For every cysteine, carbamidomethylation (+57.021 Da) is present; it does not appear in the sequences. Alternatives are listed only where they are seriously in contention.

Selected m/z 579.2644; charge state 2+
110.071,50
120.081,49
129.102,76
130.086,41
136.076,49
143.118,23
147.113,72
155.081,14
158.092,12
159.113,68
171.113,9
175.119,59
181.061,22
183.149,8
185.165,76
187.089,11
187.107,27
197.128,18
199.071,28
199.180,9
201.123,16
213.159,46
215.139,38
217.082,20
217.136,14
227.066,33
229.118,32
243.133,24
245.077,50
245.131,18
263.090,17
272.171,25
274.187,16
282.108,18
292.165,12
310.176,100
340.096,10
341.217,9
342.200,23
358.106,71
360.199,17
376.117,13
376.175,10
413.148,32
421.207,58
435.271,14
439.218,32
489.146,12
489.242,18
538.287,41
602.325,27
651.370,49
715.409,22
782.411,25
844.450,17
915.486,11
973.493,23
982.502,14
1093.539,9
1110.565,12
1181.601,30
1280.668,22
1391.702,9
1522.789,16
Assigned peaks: y1 +K = 147.113 | y2 +Y = 310.176 | y3 +E = 439.218 | y4 +V = 538.287 | y5 +L = 651.370 | y6 +M = 782.411 | b2 +ED = 245.077 | b3 +M = 376.117 | y1-H2O = 129.102 | y1-NH3 = 130.086 | y2-H2O = 292.165 | y3-H2O = 421.207 | b2-H2O = 227.066 | b3-H2O = 358.106 | b4-H2O = 489.146 | a2 = 217.082 | internal LVE = 342.200 | internal MML = 376.175 | immonium Y = 136.076
Hits:
  EDMMLVEYK | 0.99
Mass error: -0.2 ppm | Matched intensity: 43% | Bond coverage: 7 of 8 | Measured neutral mass: 1156.514 Da | Order not shown by the fragments: E1-D2

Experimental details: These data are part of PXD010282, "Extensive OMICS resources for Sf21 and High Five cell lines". The study covers Spodoptera frugiperda and Trichoplusia ni. Recorded for this sample: strain: Sf21; material: cells; extract: tryptic peptides, high pH reversed-phase prefractionated; method: MaxQuant Andromeda peak list, HCD FTMS. The digestion used trypsin. Multiply charged fragments may be listed at their singly charged m/z, since the data were charge-deconvoluted.